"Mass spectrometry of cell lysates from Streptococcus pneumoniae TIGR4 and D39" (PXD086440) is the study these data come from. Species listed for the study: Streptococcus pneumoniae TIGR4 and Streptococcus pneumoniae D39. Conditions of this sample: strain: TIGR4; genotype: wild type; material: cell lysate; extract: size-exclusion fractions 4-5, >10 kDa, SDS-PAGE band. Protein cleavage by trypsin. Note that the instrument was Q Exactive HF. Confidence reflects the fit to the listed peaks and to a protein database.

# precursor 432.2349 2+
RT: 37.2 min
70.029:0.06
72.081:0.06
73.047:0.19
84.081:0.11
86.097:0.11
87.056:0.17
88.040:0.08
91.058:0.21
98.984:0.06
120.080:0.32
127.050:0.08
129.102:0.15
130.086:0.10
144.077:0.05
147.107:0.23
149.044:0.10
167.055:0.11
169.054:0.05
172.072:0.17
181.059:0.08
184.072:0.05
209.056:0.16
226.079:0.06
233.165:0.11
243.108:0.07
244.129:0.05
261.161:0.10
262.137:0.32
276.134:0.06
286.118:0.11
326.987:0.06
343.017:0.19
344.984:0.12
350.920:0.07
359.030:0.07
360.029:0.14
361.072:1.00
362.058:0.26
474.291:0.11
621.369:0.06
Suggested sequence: NGAFLVDK (confidence 0.99)
Elemental formula: C39H62N10O12
Calculated mass: 862.4549 Da
Explained intensity: 36%
Bond coverage: 4 of 7
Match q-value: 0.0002
Protein: NADH oxidase (nox, A0A0H2UQZ4)
Species: Streptococcus pneumoniae
Annotation:
| m/z | ion |
|---|---|
| 72.08 | imm. V |
| 84.08 | imm. K-NH3 |
| 86.10 | imm. L/I |
| 87.06 | a1 |
| 88.04 | imm. D |
| 120.08 | imm. F |
| 129.10 | y1-H2O |
| 130.09 | y1-NH3 |
| 144.08 | a2 |
| 172.07 | b2 |
| 226.08 | b3-NH3 |
| 243.11 | b3 |
| 244.13 | y2-H2O |
| 262.14 | y2 |
| 276.13 | int(GAF) |
| 474.29 | y4 |
| 621.37 | y5 |